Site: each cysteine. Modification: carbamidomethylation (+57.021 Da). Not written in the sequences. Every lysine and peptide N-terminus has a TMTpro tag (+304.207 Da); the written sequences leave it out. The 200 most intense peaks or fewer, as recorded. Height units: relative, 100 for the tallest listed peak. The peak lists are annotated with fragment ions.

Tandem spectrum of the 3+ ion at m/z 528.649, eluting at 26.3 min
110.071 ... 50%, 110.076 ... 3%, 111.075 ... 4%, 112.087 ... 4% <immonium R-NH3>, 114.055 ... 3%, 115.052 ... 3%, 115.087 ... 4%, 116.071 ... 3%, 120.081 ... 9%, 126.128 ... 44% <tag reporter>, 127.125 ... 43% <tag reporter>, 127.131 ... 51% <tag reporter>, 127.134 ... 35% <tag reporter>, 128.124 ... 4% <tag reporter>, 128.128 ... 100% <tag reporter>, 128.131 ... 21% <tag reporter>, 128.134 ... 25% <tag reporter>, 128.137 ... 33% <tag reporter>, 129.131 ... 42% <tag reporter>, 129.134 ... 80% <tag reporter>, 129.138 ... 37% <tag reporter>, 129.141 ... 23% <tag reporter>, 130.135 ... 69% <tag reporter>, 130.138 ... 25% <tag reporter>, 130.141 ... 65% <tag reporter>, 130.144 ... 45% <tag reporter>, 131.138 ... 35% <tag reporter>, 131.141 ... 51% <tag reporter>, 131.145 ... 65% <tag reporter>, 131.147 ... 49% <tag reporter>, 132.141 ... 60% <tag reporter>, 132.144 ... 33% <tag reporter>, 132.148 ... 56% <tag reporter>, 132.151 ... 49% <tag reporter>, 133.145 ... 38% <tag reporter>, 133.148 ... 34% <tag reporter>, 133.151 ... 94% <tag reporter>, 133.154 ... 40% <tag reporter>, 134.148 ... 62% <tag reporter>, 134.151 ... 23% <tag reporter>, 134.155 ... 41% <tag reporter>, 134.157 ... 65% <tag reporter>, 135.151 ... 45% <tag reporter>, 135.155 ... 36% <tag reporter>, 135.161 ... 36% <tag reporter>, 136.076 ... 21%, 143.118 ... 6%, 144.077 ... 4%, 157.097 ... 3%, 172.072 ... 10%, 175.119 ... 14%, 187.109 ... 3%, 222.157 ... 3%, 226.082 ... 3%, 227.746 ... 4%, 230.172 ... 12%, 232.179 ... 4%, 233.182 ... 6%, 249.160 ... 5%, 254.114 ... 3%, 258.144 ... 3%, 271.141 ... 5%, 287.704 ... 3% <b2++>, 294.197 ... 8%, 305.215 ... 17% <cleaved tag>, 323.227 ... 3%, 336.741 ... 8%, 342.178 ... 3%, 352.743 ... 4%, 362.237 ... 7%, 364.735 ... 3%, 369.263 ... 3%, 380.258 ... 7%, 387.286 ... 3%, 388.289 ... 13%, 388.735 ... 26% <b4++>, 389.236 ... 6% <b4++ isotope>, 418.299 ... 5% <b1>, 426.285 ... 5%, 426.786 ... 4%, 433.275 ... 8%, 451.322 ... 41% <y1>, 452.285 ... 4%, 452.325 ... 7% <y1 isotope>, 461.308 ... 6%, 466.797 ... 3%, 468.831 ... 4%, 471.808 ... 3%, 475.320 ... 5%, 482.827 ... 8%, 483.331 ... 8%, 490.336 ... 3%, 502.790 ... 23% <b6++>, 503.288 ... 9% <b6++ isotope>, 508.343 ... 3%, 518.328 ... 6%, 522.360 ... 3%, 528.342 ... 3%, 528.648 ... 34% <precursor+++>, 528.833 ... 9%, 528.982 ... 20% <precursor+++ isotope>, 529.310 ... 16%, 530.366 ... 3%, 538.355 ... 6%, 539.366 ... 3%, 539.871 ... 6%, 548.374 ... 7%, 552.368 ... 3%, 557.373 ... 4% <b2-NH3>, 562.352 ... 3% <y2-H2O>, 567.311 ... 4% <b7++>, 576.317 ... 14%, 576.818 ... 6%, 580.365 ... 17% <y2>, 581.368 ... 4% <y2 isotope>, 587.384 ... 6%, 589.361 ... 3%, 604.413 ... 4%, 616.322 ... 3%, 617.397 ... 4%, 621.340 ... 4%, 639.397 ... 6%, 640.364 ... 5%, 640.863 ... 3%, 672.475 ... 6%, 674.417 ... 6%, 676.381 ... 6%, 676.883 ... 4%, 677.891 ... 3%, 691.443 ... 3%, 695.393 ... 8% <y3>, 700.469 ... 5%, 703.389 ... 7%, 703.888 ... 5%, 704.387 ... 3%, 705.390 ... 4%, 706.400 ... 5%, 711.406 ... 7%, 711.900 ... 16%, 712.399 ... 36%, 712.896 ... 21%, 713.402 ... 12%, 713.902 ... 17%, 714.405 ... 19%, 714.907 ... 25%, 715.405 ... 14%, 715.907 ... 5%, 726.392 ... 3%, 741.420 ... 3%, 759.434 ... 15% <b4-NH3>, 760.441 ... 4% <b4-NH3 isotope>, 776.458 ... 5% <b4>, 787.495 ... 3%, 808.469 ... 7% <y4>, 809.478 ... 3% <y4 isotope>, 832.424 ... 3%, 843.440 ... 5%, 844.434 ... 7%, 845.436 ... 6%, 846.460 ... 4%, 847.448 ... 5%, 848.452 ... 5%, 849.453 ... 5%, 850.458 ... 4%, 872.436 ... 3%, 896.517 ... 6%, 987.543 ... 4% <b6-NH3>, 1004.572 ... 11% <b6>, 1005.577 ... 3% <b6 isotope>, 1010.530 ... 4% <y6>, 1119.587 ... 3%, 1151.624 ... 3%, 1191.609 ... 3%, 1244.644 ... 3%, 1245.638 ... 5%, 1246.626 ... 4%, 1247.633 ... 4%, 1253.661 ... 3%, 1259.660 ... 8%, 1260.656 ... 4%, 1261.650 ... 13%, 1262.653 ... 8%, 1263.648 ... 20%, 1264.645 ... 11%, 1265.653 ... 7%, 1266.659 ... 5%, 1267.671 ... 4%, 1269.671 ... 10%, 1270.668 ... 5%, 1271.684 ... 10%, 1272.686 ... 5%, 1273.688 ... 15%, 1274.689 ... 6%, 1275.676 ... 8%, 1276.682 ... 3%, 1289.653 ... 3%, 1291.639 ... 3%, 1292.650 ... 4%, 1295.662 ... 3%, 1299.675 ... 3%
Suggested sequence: LRSDLDEK
Match confidence: confident
Modified residues: only the fixed ones
Calculated mass: 1582.9176 Da
Intensity explained: 68%
Protein's organism: Homo sapiens
Order not fixed by the main ion series: S3-D4

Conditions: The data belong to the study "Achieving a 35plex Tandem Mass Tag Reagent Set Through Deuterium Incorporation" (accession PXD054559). The sample was obtained from Homo sapiens. Experimental condition: material: cells. The enzyme used for digestion was trypsin. Dissociation method: HCD.